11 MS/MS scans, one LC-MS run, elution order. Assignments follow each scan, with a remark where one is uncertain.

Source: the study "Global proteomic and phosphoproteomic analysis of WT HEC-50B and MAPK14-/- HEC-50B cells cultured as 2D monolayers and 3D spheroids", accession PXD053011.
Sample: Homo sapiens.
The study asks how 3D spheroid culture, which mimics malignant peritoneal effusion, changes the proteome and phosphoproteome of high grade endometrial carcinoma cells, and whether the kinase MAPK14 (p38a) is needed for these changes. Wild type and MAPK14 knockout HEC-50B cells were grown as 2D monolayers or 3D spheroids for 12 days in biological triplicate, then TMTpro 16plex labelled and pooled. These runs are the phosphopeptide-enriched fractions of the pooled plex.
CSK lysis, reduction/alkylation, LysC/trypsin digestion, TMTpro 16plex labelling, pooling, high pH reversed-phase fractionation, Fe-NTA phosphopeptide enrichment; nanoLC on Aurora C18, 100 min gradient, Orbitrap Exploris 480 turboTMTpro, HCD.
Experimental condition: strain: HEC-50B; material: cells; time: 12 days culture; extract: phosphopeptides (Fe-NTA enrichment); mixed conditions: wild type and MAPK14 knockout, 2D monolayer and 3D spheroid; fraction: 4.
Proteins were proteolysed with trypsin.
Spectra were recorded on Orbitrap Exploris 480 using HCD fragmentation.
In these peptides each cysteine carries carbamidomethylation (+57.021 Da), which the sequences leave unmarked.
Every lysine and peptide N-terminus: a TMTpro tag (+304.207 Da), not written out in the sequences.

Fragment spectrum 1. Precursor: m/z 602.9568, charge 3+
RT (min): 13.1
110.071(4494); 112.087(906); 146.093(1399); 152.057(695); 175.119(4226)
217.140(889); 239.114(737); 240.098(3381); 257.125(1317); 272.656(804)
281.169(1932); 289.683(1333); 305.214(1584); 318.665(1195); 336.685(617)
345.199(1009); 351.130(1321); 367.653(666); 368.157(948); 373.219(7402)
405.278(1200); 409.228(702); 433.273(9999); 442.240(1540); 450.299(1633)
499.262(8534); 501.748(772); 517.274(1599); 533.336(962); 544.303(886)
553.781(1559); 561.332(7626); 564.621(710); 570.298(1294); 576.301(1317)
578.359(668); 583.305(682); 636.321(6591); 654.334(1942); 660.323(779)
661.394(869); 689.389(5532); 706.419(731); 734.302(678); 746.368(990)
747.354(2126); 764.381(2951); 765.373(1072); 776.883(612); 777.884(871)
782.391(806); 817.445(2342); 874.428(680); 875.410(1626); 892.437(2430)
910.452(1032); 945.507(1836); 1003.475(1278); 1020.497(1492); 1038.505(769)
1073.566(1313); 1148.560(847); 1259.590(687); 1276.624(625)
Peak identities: [(175.119, "y1 +R"), (373.219, "y3 +PT"), (734.302, "y6 +HGS[+79.9663]"), (367.653, "y6++"), (433.273, "b1 +Q"), (561.332, "b2 +Q"), (689.389, "b3 +Q"), (817.445, "b4 +Q"), (945.507, "b5 +Q"), (1073.566, "b6 +Q"), (442.240, "y4-H3PO4"), (499.262, "y5-H3PO4"), (636.321, "y6-H3PO4"), (318.665, "y6-H3PO4++"), (764.381, "y7-H3PO4"), (892.437, "y8-H3PO4"), (1020.497, "y9-H3PO4"), (1148.560, "y10-H3PO4"), (1276.624, "y11-H3PO4"), (544.303, "b2-NH3"), (405.278, "a1"), (533.336, "a2"), (661.394, "a3"), (570.298, "parent-H3PO4+++"), (257.125, "internal QQ"), (110.071, "immonium H"), (112.087, "immonium R-NH3"), (305.214, "intact tag")]
Matches:
  QQQQQQHGS[+79.9663]PTR | 0.99
Mass error: -0.5 ppm
Protein's organism: Homo sapiens

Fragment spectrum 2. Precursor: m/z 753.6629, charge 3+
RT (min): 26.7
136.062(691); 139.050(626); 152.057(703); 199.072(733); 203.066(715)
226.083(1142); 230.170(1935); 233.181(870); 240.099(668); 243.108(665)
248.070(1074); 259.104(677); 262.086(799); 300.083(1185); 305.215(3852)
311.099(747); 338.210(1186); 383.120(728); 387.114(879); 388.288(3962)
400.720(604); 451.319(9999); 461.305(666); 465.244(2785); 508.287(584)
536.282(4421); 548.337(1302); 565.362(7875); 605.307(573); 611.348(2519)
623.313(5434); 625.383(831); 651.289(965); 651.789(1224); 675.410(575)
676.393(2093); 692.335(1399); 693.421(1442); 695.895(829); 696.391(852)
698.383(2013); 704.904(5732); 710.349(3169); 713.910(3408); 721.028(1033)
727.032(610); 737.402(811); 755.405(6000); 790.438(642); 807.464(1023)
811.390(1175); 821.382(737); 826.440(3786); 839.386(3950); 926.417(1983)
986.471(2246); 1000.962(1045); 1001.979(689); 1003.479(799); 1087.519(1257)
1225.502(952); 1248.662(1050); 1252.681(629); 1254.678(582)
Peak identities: [(451.319, "y1 +K"), (565.362, "y2 +N"), (693.421, "y3 +Q"), (807.464, "y4 +N"), (465.244, "b1 +C"), (536.282, "b2 +A"), (623.313, "b3 +S"), (710.349, "b4 +S"), (839.386, "b5 +E"), (926.417, "b6 +S"), (548.337, "y2-NH3"), (675.410, "y3-H2O"), (676.393, "y3-NH3"), (790.438, "y4-NH3"), (605.307, "b3-H2O"), (692.335, "b4-H2O"), (821.382, "b5-H2O"), (1225.502, "b9-H3PO4"), (508.287, "a2"), (811.390, "a5"), (203.066, "internal SD"), (243.108, "internal NQ"), (305.215, "intact tag")]
Matches:
  CASSESDS[+79.9663]DENQNK | 0.95
Mass error: +0.6 ppm
Protein's organism: Homo sapiens

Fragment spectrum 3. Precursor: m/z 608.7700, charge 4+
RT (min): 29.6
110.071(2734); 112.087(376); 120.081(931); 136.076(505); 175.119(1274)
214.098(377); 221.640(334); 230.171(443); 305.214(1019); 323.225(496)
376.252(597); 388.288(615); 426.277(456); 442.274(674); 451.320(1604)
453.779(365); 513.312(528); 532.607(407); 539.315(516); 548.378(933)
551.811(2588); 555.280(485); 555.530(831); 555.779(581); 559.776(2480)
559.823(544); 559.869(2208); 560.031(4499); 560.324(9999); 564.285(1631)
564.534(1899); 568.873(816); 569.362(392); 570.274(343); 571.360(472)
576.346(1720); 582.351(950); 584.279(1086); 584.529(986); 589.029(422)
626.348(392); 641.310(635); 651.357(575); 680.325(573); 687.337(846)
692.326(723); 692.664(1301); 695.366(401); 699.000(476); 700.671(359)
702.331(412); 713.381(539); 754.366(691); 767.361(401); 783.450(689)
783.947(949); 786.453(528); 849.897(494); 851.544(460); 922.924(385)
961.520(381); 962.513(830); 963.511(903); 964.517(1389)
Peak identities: [(175.119, "y1 +R"), (570.274, "y6"), (641.310, "y7 +A"), (376.252, "b1 +A"), (539.315, "b2 +Y"), (626.348, "b3 +S"), (713.381, "b4 +S"), (767.361, "y9-H3PO4"), (695.366, "b4-H2O"), (584.279, "parent-H3PO4++++"), (110.071, "immonium H"), (112.087, "immonium R-NH3"), (120.081, "immonium F"), (136.076, "immonium Y"), (305.214, "intact tag"), (584.529, "parent-H3PO4++++ isotope")]
Matches:
  AYSSFGGGRGS[+79.9663]RGS[+79.9663]AGGHGSR | 0.75
  AYSS[+79.9663]FGGGRGSRGS[+79.9663]AGGHGSR | 0.10
The site of the modification is ambiguous.
Protein's organism: Homo sapiens

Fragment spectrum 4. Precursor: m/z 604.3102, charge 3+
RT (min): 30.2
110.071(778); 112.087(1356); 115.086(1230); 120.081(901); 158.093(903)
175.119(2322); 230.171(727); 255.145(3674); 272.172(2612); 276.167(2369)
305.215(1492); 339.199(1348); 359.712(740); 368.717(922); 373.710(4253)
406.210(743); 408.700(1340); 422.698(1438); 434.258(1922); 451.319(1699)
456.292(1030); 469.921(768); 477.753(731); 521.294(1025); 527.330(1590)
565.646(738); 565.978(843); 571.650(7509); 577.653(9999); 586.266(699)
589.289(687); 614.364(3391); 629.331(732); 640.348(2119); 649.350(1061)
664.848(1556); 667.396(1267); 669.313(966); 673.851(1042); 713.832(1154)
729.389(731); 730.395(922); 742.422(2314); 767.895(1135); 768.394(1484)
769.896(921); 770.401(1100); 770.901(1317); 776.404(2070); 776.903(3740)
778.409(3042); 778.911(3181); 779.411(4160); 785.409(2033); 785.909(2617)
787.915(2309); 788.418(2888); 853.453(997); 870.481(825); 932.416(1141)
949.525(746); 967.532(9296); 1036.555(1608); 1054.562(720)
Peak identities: [(175.119, "y1 +R"), (272.172, "y2 +P"), (456.292, "y4 +AL"), (527.330, "y5 +A"), (614.364, "y6 +S"), (742.422, "y7 +Q"), (870.481, "y8 +Q"), (967.532, "y9 +P"), (434.258, "b1 +E"), (521.294, "b2 +S"), (339.199, "b3++ +R"), (422.698, "b4++ +S[+79.9663]"), (713.832, "b10++"), (158.093, "y1-NH3"), (255.145, "y2-NH3"), (853.453, "y8-NH3"), (949.525, "y9-H2O"), (1036.555, "y10-H3PO4"), (640.348, "y12-H3PO4++"), (373.710, "b4-H3PO4++"), (629.331, "b9-H3PO4++"), (669.313, "b9-H2O++"), (664.848, "b10-H3PO4++"), (571.650, "parent-H3PO4+++"), (112.087, "immonium R-NH3"), (305.215, "intact tag")]
Matches:
  ESRS[+79.9663]PQQSAALPR | 0.99
Mass error: +1.6 ppm
Protein's organism: Homo sapiens

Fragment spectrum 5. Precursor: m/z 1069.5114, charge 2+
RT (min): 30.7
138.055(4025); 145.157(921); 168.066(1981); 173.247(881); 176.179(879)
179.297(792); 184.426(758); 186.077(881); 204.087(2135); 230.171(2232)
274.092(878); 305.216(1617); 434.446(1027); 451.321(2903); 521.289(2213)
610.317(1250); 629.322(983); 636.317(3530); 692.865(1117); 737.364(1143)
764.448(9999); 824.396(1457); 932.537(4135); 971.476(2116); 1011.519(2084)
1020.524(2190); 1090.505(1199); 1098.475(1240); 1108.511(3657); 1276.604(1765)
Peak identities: [(451.321, "y1 +K"), (764.448, "y4 +PSE"), (932.537, "y6 +PA"), (521.289, "b2 +TD"), (636.317, "b3 +D"), (737.364, "b4 +T"), (824.396, "b5 +S"), (1108.511, "b8-H3PO4"), (1276.604, "b10-H3PO4"), (1020.524, "parent-H3PO4++"), (305.216, "intact tag")]
Matches:
  TDDTSSQS[+79.9663]PAPSEK | 0.85
  TDDTSS[+79.9663]QSPAPSEK | 0.10
The site of the modification is ambiguous.
Mass error: +0.4 ppm
Protein's organism: Homo sapiens

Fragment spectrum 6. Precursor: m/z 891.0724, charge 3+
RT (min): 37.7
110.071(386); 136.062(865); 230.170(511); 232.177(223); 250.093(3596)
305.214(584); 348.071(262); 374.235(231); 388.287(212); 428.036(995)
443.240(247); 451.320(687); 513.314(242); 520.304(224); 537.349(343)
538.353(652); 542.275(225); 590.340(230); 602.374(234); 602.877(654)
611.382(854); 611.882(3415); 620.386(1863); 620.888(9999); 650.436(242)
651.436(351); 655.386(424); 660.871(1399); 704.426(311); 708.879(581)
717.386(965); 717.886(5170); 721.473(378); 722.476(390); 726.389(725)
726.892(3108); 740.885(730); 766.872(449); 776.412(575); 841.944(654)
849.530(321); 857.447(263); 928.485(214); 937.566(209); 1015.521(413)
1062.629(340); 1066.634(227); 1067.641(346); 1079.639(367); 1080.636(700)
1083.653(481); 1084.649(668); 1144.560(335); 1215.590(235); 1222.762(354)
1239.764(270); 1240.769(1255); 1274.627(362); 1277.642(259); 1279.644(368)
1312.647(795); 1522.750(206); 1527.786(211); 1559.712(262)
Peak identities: [(513.314, "y4"), (655.386, "y6 +AA"), (857.447, "y8 +SD"), (928.485, "y9 +A"), (1015.521, "y10 +S"), (1144.560, "y11 +E"), (1215.590, "y12 +A"), (1312.647, "y13 +P"), (1559.712, "y15 +SC"), (776.412, "b5-H3PO4"), (110.071, "immonium H"), (305.214, "intact tag")]
Matches:
  S[+79.9663]VSESHTSCPAESASDAAPLQR | 0.55
  SVSES[+79.9663]HTSCPAESASDAAPLQR | 0.20
  SVS[+79.9663]ESHTSCPAESASDAAPLQR | 0.05
  SVSESHT[+79.9663]SCPAESASDAAPLQR | 0.05
The site of the modification is ambiguous.
Protein's organism: Homo sapiens

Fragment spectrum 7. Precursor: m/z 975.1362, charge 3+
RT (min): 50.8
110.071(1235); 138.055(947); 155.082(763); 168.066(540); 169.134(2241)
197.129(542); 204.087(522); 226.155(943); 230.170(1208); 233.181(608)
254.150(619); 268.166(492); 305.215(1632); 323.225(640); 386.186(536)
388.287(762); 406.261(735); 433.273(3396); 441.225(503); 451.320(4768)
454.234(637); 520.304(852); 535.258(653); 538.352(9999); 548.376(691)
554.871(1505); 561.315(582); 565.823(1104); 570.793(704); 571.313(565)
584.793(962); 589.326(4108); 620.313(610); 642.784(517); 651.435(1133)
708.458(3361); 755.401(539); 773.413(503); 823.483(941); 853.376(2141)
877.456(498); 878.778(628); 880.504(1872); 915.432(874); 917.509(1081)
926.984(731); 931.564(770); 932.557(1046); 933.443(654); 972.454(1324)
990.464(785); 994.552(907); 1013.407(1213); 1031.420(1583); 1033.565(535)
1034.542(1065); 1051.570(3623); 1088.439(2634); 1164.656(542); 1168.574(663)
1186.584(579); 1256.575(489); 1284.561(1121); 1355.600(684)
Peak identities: [(451.320, "y1 +K"), (538.352, "y2 +S"), (651.435, "y3 +I"), (708.458, "y4 +G"), (823.483, "y5 +D"), (880.504, "y6 +G"), (994.552, "y7 +N"), (1051.570, "y8 +G"), (1164.656, "y9 +I"), (433.273, "b1 +Q"), (520.304, "b2 +S"), (1031.420, "b6"), (1088.439, "b7 +G"), (1284.561, "b9 +PV"), (1355.600, "b10 +A"), (1033.565, "y8-H2O"), (1034.542, "y8-NH3"), (589.326, "b3-H3PO4"), (773.413, "b5-H3PO4"), (853.376, "b5-H2O"), (933.443, "b6-H3PO4"), (1013.407, "b6-H2O"), (990.464, "b7-H3PO4"), (1186.584, "b9-H3PO4"), (1256.575, "a9"), (155.082, "internal GP"), (169.134, "internal PV-CO"), (197.129, "internal PV"), (254.150, "internal GPV"), (268.166, "internal PVA"), (305.215, "intact tag")]
Matches:
  QSS[+79.9663]PSCGPVAETSSIGNGDGISK | 0.98
Mass error: -2.0 ppm
Protein's organism: Homo sapiens

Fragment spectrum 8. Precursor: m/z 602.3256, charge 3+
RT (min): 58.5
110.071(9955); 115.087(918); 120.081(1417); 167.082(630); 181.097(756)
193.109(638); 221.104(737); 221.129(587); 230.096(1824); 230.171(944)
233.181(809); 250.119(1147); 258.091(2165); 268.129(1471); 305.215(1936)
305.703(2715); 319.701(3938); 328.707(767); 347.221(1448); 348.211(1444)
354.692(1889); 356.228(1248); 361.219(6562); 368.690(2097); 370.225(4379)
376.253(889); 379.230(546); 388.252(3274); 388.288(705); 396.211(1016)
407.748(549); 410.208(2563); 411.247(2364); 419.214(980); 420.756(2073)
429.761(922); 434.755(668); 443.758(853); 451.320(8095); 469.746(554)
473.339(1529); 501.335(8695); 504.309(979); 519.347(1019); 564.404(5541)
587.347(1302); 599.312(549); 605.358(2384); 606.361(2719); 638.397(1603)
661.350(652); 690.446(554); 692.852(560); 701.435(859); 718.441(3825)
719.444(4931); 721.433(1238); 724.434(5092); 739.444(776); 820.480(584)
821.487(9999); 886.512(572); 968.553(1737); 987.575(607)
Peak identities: [(451.320, "y1 +K"), (564.404, "y2 +L"), (724.434, "y3 +C"), (821.487, "y4 +P"), (411.247, "y4++"), (968.553, "y5 +F"), (599.312, "b2 +T[+79.9663]I"), (368.690, "b3++ +H"), (419.214, "b4++ +T"), (501.335, "b2-H3PO4"), (638.397, "b3-H3PO4"), (319.701, "b3-H3PO4++"), (739.444, "b4-H3PO4"), (370.225, "b4-H3PO4++"), (410.208, "b4-H2O++"), (886.512, "b5-H3PO4"), (443.758, "b5-H3PO4++"), (230.096, "internal PC-CO"), (258.091, "internal PC"), (110.071, "immonium H"), (120.081, "immonium F"), (305.215, "intact tag")]
Matches:
  T[+79.9663]IHTFPCLK | 0.99
Mass error: -3.0 ppm
Protein's organism: Homo sapiens

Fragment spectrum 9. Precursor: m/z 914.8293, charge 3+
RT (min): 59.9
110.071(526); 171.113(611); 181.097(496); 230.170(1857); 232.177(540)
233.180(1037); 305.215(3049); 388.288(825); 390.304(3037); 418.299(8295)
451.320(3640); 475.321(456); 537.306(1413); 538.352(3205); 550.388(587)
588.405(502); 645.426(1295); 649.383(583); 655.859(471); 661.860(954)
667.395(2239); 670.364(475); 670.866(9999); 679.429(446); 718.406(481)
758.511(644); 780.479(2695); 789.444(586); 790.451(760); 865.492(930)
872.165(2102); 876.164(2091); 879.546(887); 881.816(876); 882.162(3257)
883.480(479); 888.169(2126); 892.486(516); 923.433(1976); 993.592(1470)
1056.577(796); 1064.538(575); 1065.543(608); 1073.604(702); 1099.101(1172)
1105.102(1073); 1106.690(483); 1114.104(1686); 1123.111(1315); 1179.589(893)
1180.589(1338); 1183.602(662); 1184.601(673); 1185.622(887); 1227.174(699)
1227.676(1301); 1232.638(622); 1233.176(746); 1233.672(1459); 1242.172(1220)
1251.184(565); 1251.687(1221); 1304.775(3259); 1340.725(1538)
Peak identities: [(451.320, "y1 +K"), (538.352, "y2 +S"), (667.395, "y3 +E"), (780.479, "y4 +L"), (879.546, "y5 +V"), (993.592, "y6 +N"), (1304.775, "y9 +PTI"), (418.299, "b1 +L"), (1073.604, "b7"), (537.306, "b7++"), (649.383, "y3-H2O"), (1114.104, "y18-H3PO4++"), (1056.577, "b7-NH3"), (1340.725, "b10-H3PO4"), (670.866, "b10-H3PO4++"), (883.480, "b14-H3PO4++"), (390.304, "a1"), (882.162, "parent-H3PO4+++"), (305.215, "intact tag")]
Matches:
  LPNNSSRPST[+79.9663]PTINVLESK | 0.85
  LPNNSSRPS[+79.9663]TPTINVLESK | 0.15
The site of the modification is ambiguous.
Mass error: +1.8 ppm
Protein's organism: Homo sapiens

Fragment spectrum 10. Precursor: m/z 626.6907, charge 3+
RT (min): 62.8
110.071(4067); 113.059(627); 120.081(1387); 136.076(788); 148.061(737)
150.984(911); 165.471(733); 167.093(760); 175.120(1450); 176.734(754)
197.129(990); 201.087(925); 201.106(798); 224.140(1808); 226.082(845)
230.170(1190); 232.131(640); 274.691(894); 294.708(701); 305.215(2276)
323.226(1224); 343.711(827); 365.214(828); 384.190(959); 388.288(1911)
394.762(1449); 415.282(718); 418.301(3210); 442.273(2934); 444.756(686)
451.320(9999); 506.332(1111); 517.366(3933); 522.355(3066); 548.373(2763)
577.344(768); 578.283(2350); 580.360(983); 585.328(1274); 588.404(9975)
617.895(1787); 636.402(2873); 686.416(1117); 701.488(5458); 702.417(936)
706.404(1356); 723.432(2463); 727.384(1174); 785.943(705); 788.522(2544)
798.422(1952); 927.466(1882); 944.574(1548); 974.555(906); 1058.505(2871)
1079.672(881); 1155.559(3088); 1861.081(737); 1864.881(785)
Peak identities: [(451.320, "y1 +K"), (522.355, "y2 +A"), (636.402, "y3 +N"), (723.432, "y4 +S"), (418.301, "b1 +I"), (517.366, "b2 +V"), (588.404, "b3 +A"), (701.488, "b4 +L"), (788.522, "b5 +S"), (706.404, "y4-NH3"), (944.574, "b7-H3PO4"), (305.215, "intact tag")]
Matches:
  IVALSSS[+79.9663]LSNAK | 0.50
  IVALSS[+79.9663]SLSNAK | 0.50
The site of the modification is ambiguous.
Protein's organism: Homo sapiens

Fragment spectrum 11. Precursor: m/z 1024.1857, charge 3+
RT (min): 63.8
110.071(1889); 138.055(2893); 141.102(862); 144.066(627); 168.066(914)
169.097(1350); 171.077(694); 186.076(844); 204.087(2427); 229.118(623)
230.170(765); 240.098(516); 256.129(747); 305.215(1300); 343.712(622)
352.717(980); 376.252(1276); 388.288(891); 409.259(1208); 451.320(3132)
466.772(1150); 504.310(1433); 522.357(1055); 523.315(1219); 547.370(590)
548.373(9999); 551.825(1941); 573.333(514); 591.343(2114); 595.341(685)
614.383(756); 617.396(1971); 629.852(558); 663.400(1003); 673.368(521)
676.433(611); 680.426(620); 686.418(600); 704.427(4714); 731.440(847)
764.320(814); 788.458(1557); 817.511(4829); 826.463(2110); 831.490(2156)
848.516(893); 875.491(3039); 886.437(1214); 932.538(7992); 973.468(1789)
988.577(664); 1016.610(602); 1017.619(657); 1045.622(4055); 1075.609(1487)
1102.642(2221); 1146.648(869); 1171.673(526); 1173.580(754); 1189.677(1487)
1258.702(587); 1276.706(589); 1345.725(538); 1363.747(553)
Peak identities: [(451.320, "y1 +K"), (548.373, "y2 +P"), (886.437, "y5 +GNS[+79.9663]"), (973.468, "y6 +S"), (1173.580, "y8 +SL"), (376.252, "b1 +A"), (504.310, "b2 +Q"), (591.343, "b3 +S"), (704.427, "b4 +L"), (817.511, "b5 +I"), (932.538, "b6 +D"), (1045.622, "b7 +L"), (1102.642, "b8 +G"), (1189.677, "b9 +S"), (1276.706, "b10 +S"), (1363.747, "b11 +S"), (617.396, "y3-H3PO4"), (731.440, "y4-H3PO4"), (788.458, "y5-H3PO4"), (875.491, "y6-H3PO4"), (988.577, "y7-H3PO4"), (1075.609, "y8-H3PO4"), (1146.648, "y9-H3PO4"), (573.333, "b3-H2O"), (686.418, "b4-H2O"), (1171.673, "b9-H2O"), (1258.702, "b10-H2O"), (1345.725, "b11-H2O"), (676.433, "a4"), (229.118, "internal ID"), (305.215, "intact tag")]
Matches:
  AQSLIDLGSSSSTSSTASLSGNS[+79.9663]PK | 0.99
Mass error: -0.4 ppm
Protein's organism: Homo sapiens